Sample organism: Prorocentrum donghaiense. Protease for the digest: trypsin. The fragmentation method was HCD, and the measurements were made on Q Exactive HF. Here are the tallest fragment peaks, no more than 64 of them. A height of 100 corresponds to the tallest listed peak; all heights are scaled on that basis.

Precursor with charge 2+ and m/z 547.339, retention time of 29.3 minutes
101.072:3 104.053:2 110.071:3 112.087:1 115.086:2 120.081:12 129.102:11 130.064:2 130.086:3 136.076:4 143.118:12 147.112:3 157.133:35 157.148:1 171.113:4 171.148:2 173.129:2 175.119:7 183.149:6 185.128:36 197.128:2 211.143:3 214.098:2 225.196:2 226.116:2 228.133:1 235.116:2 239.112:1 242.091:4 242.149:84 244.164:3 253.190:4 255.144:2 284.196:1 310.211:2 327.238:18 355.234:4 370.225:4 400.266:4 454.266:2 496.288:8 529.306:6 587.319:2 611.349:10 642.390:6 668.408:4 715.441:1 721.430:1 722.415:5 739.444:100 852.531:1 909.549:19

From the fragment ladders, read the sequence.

The neutral mass is 1092.663 Da for the 2+ precursor at m/z 547.339.

The y ions, taken from the C-terminus, build up from water plus a proton (19.018):
y1 147.112: +128.094 = K
y2 244.164: +97.052 = P
y3 400.266: +156.102 = R
y4 529.306: +129.040 = E
y5 642.390: +113.084 = L/I
y6 739.444: +97.054 = P
y7 852.531: +113.087 = L/I
y8 909.549: +57.018 = G
From the end of the y ladder to the whole peptide (MH+): 184.12 = maybe A + L/I; order not shown

b series read N-terminus first; origin at a proton (1.007):
b2 185.128: +184.121 = maybe A + L/I; order not shown
b3 242.149: +57.021 = G
b4 355.234: +113.085 = L/I

Putting the steps together: <184.121>GLPLERPK. This is not a full sequence. Read L as L or I.

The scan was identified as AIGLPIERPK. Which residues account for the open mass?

- AI: calculated 184.121, observed 184.121
Its calculated mass is 1092.666 Da, and the precursor gives 1092.663.

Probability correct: 0.99
Matched peaks: 112.09: immonium R-NH3 | 129.10: y1-H2O | 130.09: y1-NH3 | 143.12: internal IG-CO | 147.11: y1 | 157.13: a2 | 171.11: internal IG | 183.15: internal LP-CO | 185.13: b2 | 211.14: internal LP | 242.15: b3 | 244.16: y2 | 284.20: internal IGL | 327.24: a4 | 355.23: b4 | 370.23: y6(2+) | 400.27: y3 | 496.29: internal PIER | 529.31: y4 | 642.39: y5 | 721.43: y6-H2O | 722.42: y6-NH3 | 739.44: y6 | 852.53: y7 | 909.55: y8